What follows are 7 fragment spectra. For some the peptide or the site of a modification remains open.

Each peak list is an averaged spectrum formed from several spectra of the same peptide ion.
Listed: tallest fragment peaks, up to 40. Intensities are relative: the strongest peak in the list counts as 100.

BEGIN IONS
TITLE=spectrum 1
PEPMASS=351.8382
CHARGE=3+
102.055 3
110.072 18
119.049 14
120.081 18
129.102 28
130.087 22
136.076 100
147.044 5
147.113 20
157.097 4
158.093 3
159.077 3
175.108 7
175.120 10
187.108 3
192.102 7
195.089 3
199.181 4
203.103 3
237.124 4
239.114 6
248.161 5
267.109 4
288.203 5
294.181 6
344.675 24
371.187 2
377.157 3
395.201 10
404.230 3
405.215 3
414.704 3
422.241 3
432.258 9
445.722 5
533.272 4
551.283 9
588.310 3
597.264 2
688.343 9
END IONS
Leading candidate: YTTHEQFK [99%]
Taxon: Escherichia coli
Marked peaks: 147.113 = y(1) | 294.181 = y(2) | 422.241 = y(3) | 551.283 = y(4) | 688.343 = y(5) | 344.675 = y(5)++ | 395.201 = y(6)++ | 445.722 = y(7)++ | 129.102 = y(1)-H2O | 130.087 = y(1)-NH3 | 404.230 = y(3)-H2O | 405.215 = y(3)-NH3 | 533.272 = y(4)-H2O | 237.124 = a(2) | 175.108 = int(TT-CO) | 203.103 = int(TT) | 239.114 = int(TH) | 267.109 = int(HE) | 102.055 = imm E | 110.072 = imm H | 120.081 = imm F | 136.076 = imm Y

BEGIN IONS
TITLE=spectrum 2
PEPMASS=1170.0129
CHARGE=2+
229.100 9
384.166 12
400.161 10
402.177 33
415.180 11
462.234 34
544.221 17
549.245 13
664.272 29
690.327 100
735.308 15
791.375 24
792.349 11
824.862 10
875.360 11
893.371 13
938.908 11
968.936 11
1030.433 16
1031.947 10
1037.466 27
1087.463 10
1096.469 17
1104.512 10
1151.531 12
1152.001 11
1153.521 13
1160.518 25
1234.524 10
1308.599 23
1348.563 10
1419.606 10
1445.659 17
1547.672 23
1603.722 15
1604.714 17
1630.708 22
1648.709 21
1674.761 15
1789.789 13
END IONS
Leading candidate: YTHFDAGTHGFNAQ[+0.9840]TPMWEK [90%] or YTHFDAGTHGFN[+0.9840]AQTPMWEK [10%]
The fragments leave the site open.
Taxon: Escherichia coli
Marked peaks, assuming the first: 462.234 = y(3) | 690.327 = y(5) | 791.375 = y(6) | 1604.714 = y(14) | 402.177 = b(3) | 549.245 = b(4) | 664.272 = b(5) | 735.308 = b(6) | 893.371 = b(8) | 1030.433 = b(9) | 1087.463 = b(10) | 1234.524 = b(11) | 1348.563 = b(12) | 1419.606 = b(13) | 384.166 = b(3)-H2O | 875.360 = b(8)-H2O | 229.100 = int(PM) | 400.161 = int(HFD) | 415.180 = int(PMW) | 544.221 = int(PMWE)

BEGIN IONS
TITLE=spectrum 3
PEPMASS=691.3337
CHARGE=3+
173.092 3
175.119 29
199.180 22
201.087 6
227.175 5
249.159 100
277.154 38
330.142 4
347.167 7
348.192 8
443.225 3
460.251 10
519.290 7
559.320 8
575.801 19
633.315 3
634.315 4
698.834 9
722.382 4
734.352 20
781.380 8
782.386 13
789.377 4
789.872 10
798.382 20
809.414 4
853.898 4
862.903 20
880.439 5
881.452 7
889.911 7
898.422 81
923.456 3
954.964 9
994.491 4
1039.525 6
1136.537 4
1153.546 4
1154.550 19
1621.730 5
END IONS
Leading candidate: YLAEQAMDRANSYVIGDR [99%]
Taxon: Escherichia coli
Marked peaks: 175.119 = y(1) | 347.167 = y(3) | 460.251 = y(4) | 559.320 = y(5) | 722.382 = y(6) | 809.414 = y(7) | 923.456 = y(8) | 994.491 = y(9) | 575.801 = y(10)++ | 633.315 = y(11)++ | 698.834 = y(12)++ | 734.352 = y(13)++ | 798.382 = y(14)++ | 862.903 = y(15)++ | 898.422 = y(16)++ | 954.964 = y(17)++ | 277.154 = b(2) | 348.192 = b(3) | 330.142 = y(3)-NH3 | 443.225 = y(4)-NH3 | 789.872 = y(14)-NH3++ | 853.898 = y(15)-H2O++ | 889.911 = y(16)-NH3++ | 249.159 = a(2) | 173.092 = int(AE-CO) | 201.087 = int(AE)

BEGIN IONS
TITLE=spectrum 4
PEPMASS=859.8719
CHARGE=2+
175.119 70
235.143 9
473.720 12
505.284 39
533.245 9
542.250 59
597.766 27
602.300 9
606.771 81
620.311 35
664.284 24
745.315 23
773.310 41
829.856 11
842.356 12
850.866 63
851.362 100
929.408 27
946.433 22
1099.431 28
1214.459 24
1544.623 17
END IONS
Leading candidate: VYEDEHPNDDSSRR [99%]
Taxon: Escherichia coli
Marked peaks: 175.119 = y(1) | 505.284 = y(4) | 620.311 = y(5) | 946.433 = y(8) | 473.720 = y(8)++ | 542.250 = y(9)++ | 606.771 = y(10)++ | 664.284 = y(11)++ | 773.310 = b(6) | 1099.431 = b(9) | 1214.459 = b(10) | 1544.623 = b(13) | 602.300 = y(5)-H2O | 929.408 = y(8)-NH3 | 533.245 = y(9)-H2O++ | 597.766 = y(10)-H2O++ | 235.143 = a(2) | 745.315 = a(6) | 850.866 = precursor-H2O++ | 851.362 = precursor-NH3++

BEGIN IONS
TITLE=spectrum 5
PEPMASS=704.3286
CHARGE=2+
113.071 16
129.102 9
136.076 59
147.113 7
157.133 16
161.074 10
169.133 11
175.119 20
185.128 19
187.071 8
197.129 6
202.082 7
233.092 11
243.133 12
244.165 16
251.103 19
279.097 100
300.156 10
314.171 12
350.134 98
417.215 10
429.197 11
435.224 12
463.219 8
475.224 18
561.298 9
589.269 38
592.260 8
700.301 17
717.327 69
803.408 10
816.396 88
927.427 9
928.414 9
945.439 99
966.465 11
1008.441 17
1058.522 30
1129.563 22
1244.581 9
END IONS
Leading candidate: YDALEVQNGNER [99%]
Taxon: Escherichia coli
Marked peaks: 175.119 = y(1) | 475.224 = y(4) | 589.269 = y(5) | 717.327 = y(6) | 816.396 = y(7) | 945.439 = y(8) | 1058.522 = y(9) | 1129.563 = y(10) | 1244.581 = y(11) | 279.097 = b(2) | 350.134 = b(3) | 463.219 = b(4) | 592.260 = b(5) | 700.301 = y(6)-NH3 | 927.427 = y(8)-H2O | 928.414 = y(8)-NH3 | 251.103 = a(2) | 435.224 = a(4) | 157.133 = int(AL-CO) | 185.128 = int(AL) | 187.071 = int(DA) | 243.133 = int(LE) | 300.156 = int(DAL) | 314.171 = int(ALE) | 429.197 = int(DALE) | 136.076 = imm Y

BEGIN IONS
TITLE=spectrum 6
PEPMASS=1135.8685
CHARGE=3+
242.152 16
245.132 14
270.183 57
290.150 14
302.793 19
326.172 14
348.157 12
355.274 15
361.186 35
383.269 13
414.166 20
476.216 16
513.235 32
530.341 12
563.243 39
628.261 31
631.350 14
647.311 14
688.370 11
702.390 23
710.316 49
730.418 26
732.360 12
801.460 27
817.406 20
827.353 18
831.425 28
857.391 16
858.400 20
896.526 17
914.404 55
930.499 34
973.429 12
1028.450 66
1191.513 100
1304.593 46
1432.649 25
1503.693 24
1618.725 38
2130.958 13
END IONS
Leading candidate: VVAIFAEAEPFTPSDNVDAQLYNGFFSDADR [99%]
Taxon: Escherichia coli
Marked peaks: 290.150 = y(2) | 361.186 = y(3) | 476.216 = y(4) | 563.243 = y(5) | 710.316 = y(6) | 857.391 = y(7) | 914.404 = y(8) | 1028.450 = y(9) | 1191.513 = y(10) | 1304.593 = y(11) | 1432.649 = y(12) | 1503.693 = y(13) | 1618.725 = y(14) | 2130.958 = y(19) | 270.183 = b(3) | 383.269 = b(4) | 530.341 = b(5) | 730.418 = b(7) | 801.460 = b(8) | 930.499 = b(9) | 355.274 = a(4) | 242.152 = int(QL) | 245.132 = int(PF) | 348.157 = int(FAE) | 414.166 = int(PSDN) | 513.235 = int(PSDNV) | 628.261 = int(PSDNVD)

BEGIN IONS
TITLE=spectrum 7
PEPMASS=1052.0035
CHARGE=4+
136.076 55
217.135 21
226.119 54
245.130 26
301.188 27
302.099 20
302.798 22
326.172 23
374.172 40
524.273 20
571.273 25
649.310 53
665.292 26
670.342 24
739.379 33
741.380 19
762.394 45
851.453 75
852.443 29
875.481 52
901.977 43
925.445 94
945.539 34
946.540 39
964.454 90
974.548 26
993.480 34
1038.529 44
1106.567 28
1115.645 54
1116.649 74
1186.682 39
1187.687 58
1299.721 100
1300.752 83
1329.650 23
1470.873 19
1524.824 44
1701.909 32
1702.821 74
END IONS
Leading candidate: YDNFIGGEWVAPADGEYYQNLTPVTGQLLC[+57.0215]EVASSGKR [60%] or something unlisted [40%]
Marked peaks: 993.480 = y(9) | 1106.567 = y(10) | 1701.909 = y(16) | 851.453 = y(16)++ | 901.977 = y(17)++ | 136.076 = imm Y

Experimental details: Species sampled: Escherichia coli. Note that fragmentation was by HCD.